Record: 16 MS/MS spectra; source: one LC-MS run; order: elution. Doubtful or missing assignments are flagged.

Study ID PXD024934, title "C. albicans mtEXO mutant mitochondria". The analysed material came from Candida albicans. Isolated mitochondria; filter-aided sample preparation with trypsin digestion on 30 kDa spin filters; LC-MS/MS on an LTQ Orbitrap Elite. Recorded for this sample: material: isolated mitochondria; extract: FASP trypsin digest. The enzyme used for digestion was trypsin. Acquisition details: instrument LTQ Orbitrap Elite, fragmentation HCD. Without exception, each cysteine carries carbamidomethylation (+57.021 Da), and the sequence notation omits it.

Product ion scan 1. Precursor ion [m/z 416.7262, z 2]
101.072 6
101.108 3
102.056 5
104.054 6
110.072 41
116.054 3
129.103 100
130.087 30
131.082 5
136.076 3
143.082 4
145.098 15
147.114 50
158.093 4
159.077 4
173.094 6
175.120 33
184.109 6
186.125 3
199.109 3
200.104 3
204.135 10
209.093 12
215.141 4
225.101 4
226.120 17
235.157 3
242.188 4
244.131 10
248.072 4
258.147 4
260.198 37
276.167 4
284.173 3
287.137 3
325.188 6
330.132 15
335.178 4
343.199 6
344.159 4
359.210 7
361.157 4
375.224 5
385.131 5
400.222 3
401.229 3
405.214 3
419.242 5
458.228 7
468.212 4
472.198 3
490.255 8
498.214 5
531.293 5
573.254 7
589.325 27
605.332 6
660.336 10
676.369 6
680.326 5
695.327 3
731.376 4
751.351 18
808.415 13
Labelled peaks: 101.108 immonium K, 129.103 y1-H2O, 130.087 y1-NH3, 147.114 y1, 226.120 b2-H2O, 242.188 y2-H2O, 244.131 b2, 260.198 y2, 325.188 b3-H2O, 330.132 internal VDD, 343.199 b3, 359.210 y6^2+, 375.224 y3, 458.228 b4, 490.255 y4, 573.254 b5, 589.325 y5
Sequence: DKVDDLK
Reliability: confident
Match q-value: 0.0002

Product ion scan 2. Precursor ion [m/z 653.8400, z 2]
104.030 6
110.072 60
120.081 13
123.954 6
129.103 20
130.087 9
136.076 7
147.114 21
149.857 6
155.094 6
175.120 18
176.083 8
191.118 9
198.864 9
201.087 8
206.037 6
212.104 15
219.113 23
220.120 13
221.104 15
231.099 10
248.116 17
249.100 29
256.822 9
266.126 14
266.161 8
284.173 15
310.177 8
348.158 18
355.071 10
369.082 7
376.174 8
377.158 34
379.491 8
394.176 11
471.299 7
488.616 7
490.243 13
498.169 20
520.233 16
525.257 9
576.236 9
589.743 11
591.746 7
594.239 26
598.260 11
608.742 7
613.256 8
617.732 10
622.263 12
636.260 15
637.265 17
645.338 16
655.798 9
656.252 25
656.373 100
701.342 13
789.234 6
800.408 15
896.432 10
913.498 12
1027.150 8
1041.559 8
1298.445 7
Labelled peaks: 110.072 immonium H, 129.103 y1-H2O, 130.087 y1-NH3, 147.114 y1, 248.116 b2-H2O, 249.100 b2-NH3, 266.126 b2, 266.161 y2-H2O, 284.173 y2, 376.174 b3-H2O, 377.158 b3-NH3, 490.243 b4-NH3, 701.342 y6, 800.408 y7, 913.498 y8, 1041.559 y9
Sequence: QHQIVSAMQHK
Reliability: confident
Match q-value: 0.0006

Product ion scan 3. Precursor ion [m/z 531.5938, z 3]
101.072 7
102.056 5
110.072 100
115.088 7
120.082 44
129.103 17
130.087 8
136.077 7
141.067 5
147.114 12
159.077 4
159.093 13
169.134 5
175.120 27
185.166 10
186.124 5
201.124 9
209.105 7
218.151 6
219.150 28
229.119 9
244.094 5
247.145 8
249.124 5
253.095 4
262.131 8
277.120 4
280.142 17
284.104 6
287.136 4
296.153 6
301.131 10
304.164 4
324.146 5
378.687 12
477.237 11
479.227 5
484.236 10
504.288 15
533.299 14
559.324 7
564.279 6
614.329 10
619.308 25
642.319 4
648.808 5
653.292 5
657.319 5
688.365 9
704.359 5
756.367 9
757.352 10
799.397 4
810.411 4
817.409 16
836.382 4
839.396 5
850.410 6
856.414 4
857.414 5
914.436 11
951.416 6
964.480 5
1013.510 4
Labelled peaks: 102.056 immonium E, 110.072 immonium H, 115.088 a2, 141.067 internal GT-H2O, 159.077 internal GT, 159.093 immonium W, 175.120 y1, 201.124 internal TV, 209.105 internal AH, 229.119 internal VE, 253.095 internal HD, 262.131 b3-H2O, 280.142 b3, 287.136 y2-NH3, 296.153 internal HW-CO, 301.131 internal WN, 304.164 y2, 324.146 internal HW, 378.687 y6^2+, 479.227 b9-NH3^2+, 484.236 y12^3+, 564.279 y10^2+, 619.308 y5, 648.808 y11-NH3^2+, 657.319 y11^2+, 756.367 y6, 857.414 y7, 914.436 y8, 1013.510 y9
Sequence: AAHWNVGTHDTVER
Reliability: confident
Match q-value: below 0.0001

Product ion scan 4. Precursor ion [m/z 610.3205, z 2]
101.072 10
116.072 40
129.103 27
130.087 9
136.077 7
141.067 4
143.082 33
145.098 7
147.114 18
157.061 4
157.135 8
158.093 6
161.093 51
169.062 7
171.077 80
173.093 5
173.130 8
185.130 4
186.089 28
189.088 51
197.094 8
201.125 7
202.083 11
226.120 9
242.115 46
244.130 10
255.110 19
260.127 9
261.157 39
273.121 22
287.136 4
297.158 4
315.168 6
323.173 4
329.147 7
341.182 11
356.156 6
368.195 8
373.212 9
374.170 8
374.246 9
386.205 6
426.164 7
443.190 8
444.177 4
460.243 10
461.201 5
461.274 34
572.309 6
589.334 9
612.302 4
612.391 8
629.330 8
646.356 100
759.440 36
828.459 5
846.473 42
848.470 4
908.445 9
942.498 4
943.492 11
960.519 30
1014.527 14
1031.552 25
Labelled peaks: 101.072 immonium Q, 129.103 y1-H2O, 130.087 y1-NH3, 145.098 internal TA-CO, 147.114 y1, 158.093 internal AN-CO, 161.093 a2, 171.077 b2-H2O, 173.093 internal TA, 173.130 internal SI-CO, 186.089 internal AN, 189.088 b2, 201.125 internal SI, 202.083 internal NS, 242.115 b3-H2O, 244.130 y2-NH3, 255.110 internal ANS-H2O, 260.127 b3, 261.157 y2, 273.121 internal ANS, 287.136 internal TAN, 315.168 y6-NH3^2+, 356.156 b4-H2O, 374.170 b4, 374.246 y3, 386.205 internal ANSI, 443.190 b5-H2O, 444.177 b5-NH3, 461.201 b5, 461.274 y4, 572.309 y5-NH3, 589.334 y5, 629.330 y6-NH3, 646.356 y6, 759.440 y7, 828.459 y8-H2O, 846.473 y8, 942.498 y9-H2O, 943.492 y9-NH3, 960.519 y9, 1014.527 y10-NH3, 1031.552 y10
Sequence: STANSIGQSLNK
Reliability: confident
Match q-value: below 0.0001

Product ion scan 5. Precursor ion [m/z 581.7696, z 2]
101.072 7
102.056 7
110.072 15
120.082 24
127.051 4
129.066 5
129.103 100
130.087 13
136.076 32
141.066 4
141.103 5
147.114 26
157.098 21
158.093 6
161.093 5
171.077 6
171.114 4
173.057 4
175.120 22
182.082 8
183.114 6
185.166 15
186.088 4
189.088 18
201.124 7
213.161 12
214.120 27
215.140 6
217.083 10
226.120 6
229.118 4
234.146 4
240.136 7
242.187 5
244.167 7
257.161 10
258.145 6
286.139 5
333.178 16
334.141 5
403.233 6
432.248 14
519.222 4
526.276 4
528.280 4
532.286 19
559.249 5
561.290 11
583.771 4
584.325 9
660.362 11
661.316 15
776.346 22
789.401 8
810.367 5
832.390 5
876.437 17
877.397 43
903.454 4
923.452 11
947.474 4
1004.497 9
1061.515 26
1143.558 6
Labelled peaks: 102.056 immonium E, 158.093 y1-NH3, 173.057 b2, 175.120 y1, 258.145 a3, 286.139 b3, 403.233 y3, 661.316 y5, 776.346 y6, 877.397 y7
Sequence: GDITDEEVER
Reliability: confident
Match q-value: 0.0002

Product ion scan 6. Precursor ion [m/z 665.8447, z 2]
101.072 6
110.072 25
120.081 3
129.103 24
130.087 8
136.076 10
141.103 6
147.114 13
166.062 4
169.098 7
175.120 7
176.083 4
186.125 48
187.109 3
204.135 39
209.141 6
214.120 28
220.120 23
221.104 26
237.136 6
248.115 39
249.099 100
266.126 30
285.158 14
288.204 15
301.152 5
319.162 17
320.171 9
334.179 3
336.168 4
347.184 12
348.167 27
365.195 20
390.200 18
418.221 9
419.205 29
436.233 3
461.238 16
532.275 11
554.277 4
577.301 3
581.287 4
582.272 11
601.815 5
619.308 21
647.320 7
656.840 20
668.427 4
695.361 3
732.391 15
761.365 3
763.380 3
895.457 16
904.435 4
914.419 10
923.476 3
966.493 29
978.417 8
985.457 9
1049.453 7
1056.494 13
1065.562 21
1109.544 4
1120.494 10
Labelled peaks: 101.072 a1, 110.072 immonium H, 129.103 y1-H2O, 130.087 y1-NH3, 136.076 immonium Y, 147.114 y1, 186.125 y2-H2O, 187.109 y2-NH3, 204.135 y2, 209.141 internal HV-CO, 214.120 internal AAA, 237.136 internal HV, 248.115 b2-H2O, 249.099 b2-NH3, 266.126 b2, 301.152 y3-H2O, 319.162 y3, 334.179 internal VAY, 347.184 b3-H2O, 348.167 b3-NH3, 365.195 b3, 390.200 y4, 418.221 b4-H2O, 419.205 b4-NH3, 436.233 b4, 461.238 y5, 532.275 y6, 581.287 b5-H2O, 582.272 b5-NH3, 601.815 y12^2+, 619.308 y7, 656.840 p-H2O^2+, 695.361 b6-NH3, 732.391 y8, 895.457 y9, 923.476 b9-H2O, 966.493 y10, 1065.562 y11, 1109.544 b11-H2O
Sequence: QHVAYLSAAADGK
Reliability: confident
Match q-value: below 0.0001

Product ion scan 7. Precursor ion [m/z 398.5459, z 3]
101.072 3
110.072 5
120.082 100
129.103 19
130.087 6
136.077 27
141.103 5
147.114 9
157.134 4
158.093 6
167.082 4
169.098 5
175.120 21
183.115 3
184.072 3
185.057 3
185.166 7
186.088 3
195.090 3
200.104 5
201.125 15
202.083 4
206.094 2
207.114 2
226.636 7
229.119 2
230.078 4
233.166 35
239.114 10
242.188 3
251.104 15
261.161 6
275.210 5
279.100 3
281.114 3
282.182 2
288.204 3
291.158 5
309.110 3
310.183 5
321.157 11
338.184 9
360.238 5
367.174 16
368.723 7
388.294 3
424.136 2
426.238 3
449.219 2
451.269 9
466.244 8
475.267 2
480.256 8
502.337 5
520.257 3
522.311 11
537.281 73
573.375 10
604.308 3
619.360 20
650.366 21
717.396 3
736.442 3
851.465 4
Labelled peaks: 129.103 y1-H2O, 130.087 y1-NH3, 136.077 immonium Y, 147.114 y1, 202.083 a2, 230.078 b2, 275.210 y2, 368.723 y6^2+, 388.294 y3, 426.238 y7^2+, 502.337 y4, 573.375 y5, 736.442 y6, 851.465 y7
Sequence: NDLDYANLKK
Reliability: probable
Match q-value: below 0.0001

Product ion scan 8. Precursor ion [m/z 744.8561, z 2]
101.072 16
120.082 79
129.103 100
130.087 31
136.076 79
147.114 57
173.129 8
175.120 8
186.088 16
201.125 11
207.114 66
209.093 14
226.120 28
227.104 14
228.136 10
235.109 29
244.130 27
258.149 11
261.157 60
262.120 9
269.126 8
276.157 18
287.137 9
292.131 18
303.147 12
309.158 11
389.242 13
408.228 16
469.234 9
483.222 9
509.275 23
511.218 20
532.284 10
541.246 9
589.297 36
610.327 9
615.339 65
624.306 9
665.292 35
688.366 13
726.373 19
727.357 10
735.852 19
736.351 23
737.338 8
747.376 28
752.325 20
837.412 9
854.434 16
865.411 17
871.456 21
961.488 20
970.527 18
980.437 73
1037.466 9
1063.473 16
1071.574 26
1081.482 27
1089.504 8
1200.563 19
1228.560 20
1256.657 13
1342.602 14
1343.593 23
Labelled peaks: 120.082 immonium F, 129.103 y1-H2O, 130.087 y1-NH3, 136.076 immonium Y, 147.114 y1, 173.129 internal SI-CO, 201.125 internal SI, 244.130 y2-NH3, 261.157 y2, 262.120 internal FN, 303.147 b2-NH3, 408.228 y3, 509.275 y4, 541.246 b9^2+, 624.306 y5, 665.292 b5, 735.852 p-H2O^2+, 736.351 p-H2O^2+ M+1, 752.325 b6, 837.412 a7, 865.411 b7, 980.437 b8, 1063.473 b9-H2O, 1081.482 b9, 1200.563 a10, 1228.560 b10, 1342.602 b11
Sequence: YRETDSIDTFNK
Reliability: confident
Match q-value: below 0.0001

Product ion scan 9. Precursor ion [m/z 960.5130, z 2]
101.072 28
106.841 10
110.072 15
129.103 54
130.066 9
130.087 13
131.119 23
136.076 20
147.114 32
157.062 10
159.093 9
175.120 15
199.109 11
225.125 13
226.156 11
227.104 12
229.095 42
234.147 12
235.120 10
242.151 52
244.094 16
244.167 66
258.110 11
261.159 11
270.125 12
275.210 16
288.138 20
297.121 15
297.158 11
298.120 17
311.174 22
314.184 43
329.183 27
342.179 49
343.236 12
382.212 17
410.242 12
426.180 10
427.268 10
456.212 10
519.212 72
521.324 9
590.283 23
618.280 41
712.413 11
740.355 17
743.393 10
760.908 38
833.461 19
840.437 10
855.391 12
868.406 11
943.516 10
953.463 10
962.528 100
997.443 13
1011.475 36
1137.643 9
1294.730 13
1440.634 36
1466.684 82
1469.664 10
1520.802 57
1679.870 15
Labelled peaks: 101.072 immonium Q, 129.103 y1-H2O, 130.087 y1-NH3, 136.076 immonium Y, 147.114 y1, 225.125 b2-NH3, 242.151 b2, 275.210 y2, 311.174 b3-H2O, 329.183 b3, 382.212 b4-H2O, 760.908 y14^2+, 1520.802 y14
Sequence: LQSAPEGTYNGSLDVIKK
Reliability: probable
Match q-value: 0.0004

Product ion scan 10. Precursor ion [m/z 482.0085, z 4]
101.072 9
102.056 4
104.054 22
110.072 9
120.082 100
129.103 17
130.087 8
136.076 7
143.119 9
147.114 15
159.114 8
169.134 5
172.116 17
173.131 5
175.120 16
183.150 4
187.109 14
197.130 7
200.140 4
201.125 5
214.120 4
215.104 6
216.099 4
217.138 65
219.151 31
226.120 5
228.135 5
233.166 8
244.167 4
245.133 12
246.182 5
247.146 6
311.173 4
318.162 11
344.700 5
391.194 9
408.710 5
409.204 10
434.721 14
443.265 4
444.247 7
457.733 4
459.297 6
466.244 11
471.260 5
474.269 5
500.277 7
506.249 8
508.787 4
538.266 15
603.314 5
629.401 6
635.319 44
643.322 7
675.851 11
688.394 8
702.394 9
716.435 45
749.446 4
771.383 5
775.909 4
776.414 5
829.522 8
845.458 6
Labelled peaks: 101.072 immonium Q, 102.056 immonium E, 110.072 immonium H, 120.082 immonium F, 175.120 y1, 219.151 a2, 247.146 b2, 318.162 y5^2+, 391.194 y3, 474.269 b8-H2O^2+, 506.249 internal PHRD, 538.266 y4, 635.319 y5, 675.851 y11^2+, 775.909 y13^2+, 776.414 y13^2+ M+1, 845.458 y7
Sequence: FVQSLPHRDPIPFSER
Reliability: confident
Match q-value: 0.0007

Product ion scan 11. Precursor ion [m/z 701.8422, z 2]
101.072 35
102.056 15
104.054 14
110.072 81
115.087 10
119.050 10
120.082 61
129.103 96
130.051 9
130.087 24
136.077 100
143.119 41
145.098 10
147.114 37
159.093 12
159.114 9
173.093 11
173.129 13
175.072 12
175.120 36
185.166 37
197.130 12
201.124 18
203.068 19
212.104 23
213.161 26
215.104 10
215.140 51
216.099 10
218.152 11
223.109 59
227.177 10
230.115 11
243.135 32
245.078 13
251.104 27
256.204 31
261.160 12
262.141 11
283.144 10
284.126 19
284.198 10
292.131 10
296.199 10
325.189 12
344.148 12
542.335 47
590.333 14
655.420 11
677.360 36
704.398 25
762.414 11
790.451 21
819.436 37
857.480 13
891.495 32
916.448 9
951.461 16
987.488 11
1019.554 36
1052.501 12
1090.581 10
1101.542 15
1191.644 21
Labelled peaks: 102.056 immonium E, 129.103 y1-H2O, 130.087 y1-NH3, 147.114 y1, 175.072 a2, 201.124 y2-NH3, 203.068 b2, 218.152 y2, 284.126 b3-H2O, 542.335 y5, 655.420 y6, 857.480 y8, 1101.542 y10
Sequence: DSVDESDIPNLAK
Reliability: probable
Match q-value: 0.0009
Probably co-isolated: IVTAQTISGTGSLR (2+, m/z 702.40): 175.120 y1, 213.161 b2, 590.333 y6, 677.360 y7, 790.451 y8, 891.495 y9, 1019.554 y10, 1191.644 y12

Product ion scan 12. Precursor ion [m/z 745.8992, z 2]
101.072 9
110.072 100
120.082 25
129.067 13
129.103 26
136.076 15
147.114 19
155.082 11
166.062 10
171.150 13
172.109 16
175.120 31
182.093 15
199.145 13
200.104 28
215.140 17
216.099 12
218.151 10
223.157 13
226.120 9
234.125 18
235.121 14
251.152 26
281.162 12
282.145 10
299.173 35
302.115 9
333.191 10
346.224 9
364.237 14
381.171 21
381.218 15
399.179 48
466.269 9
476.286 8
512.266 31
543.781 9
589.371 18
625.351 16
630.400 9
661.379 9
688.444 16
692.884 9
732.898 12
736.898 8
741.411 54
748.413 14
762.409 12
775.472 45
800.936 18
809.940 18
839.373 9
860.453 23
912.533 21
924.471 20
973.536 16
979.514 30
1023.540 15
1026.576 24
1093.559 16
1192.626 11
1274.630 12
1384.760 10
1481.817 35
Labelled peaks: 101.072 a1, 120.082 immonium F, 129.103 y1-H2O, 147.114 y1, 172.109 a2, 182.093 b2-H2O, 200.104 b2, 281.162 b3-H2O, 282.145 b3-NH3, 299.173 b3, 381.218 b4-NH3, 466.269 y4, 736.898 p-H2O^2+, 979.514 y9, 1093.559 y10, 1192.626 y11
Sequence: QAVVNPSDTLFATK
Reliability: probable
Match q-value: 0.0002

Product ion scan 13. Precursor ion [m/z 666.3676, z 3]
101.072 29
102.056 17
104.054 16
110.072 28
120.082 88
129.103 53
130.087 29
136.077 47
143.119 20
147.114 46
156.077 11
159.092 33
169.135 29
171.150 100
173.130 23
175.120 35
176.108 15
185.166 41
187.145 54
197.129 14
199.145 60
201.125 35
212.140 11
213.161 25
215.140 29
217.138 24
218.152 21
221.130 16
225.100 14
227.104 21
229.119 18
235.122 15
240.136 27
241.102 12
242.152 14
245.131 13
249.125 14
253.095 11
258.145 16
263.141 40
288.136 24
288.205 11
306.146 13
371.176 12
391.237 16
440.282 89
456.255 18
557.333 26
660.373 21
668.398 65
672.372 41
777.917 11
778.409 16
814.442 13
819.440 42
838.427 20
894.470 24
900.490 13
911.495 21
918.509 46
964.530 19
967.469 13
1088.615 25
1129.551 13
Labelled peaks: 102.056 immonium E, 104.054 immonium M, 110.072 immonium H, 129.103 y1-H2O, 130.087 y1-NH3, 136.077 immonium Y, 147.114 y1, 171.150 a2, 199.145 b2, 201.125 y2-NH3, 218.152 y2, 557.333 y5, 777.917 y14^2+
Sequence: VVLMSDAPHTYLLPEIAK
Reliability: probable
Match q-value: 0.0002

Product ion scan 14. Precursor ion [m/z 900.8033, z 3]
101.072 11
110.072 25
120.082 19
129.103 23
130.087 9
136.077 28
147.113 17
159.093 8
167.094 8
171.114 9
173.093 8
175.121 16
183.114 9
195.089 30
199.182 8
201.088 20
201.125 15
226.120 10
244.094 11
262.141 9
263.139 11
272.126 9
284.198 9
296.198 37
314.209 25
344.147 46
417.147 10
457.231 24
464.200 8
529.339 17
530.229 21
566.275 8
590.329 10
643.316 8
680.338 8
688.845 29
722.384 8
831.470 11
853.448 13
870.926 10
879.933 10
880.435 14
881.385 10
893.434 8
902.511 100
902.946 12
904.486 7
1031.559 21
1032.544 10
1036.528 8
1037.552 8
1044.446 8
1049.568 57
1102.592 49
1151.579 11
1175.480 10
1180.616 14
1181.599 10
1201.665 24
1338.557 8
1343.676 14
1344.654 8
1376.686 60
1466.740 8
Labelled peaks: 101.072 immonium Q, 110.072 immonium H, 120.082 immonium F, 129.103 y1-H2O, 130.087 y1-NH3, 147.113 y1, 167.094 a2, 195.089 b2, 262.141 y2, 464.200 y4, 566.275 b6, 1466.740 y13
Sequence: GHTGNVLSAIFHPHQDLILSVSDDK
Reliability: probable
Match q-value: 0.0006

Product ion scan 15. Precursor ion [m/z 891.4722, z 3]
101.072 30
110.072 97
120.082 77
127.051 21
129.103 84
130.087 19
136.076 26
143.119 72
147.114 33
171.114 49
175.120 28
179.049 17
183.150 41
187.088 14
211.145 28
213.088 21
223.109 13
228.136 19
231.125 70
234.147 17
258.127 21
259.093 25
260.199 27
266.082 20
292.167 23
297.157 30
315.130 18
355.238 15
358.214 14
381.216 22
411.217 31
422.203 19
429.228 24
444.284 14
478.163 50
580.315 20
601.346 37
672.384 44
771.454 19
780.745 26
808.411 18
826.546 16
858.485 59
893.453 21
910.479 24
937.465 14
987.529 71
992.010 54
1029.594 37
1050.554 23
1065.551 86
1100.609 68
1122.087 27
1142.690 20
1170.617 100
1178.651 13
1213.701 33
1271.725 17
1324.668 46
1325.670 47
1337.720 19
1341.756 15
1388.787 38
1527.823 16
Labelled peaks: 101.072 immonium Q, 110.072 immonium H, 120.082 immonium F, 129.103 y1-H2O, 130.087 y1-NH3, 136.076 immonium Y, 147.114 y1, 260.199 y2, 292.167 b2, 411.217 b3-H2O, 429.228 b3, 1065.551 y18-NH3^2+, 1337.720 y11
Sequence: YKHPDFTPIHVNEFEIGQFLLK
Reliability: possible

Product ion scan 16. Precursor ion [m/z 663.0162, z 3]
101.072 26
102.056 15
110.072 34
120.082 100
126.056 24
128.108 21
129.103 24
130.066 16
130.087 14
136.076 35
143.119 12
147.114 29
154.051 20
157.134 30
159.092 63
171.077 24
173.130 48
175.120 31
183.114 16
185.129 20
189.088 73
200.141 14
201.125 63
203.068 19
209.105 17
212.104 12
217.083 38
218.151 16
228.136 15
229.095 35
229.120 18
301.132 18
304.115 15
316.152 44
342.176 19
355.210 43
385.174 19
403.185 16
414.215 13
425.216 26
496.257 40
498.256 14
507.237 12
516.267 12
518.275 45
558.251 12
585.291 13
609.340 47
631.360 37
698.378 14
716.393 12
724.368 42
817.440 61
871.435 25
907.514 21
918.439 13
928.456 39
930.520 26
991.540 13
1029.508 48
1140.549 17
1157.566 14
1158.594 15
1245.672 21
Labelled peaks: 102.056 immonium E, 110.072 immonium H, 129.103 y1-H2O, 130.087 y1-NH3, 136.076 immonium Y, 147.114 y1, 159.092 immonium W, 189.088 a2, 200.141 y2-H2O, 201.125 y2-NH3, 217.083 b2, 218.151 y2, 316.152 internal LSD, 355.210 y3, 414.215 internal LYH, 518.275 y4, 558.251 b5, 631.360 y5, 724.368 b7-H2O, 817.440 y6, 930.520 y7, 1245.672 y10
Sequence: SENNLALSDLLWLYHAK
Reliability: confident
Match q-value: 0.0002
Probably co-isolated: VTSDISLIQTGFDIASYR (3+, m/z 662.68): 175.120 y1, 403.185 b4, 425.216 y3, 496.257 y4, 516.267 b5, 609.340 y5, 871.435 y7, 928.456 y8, 1029.508 y9, 1157.566 y10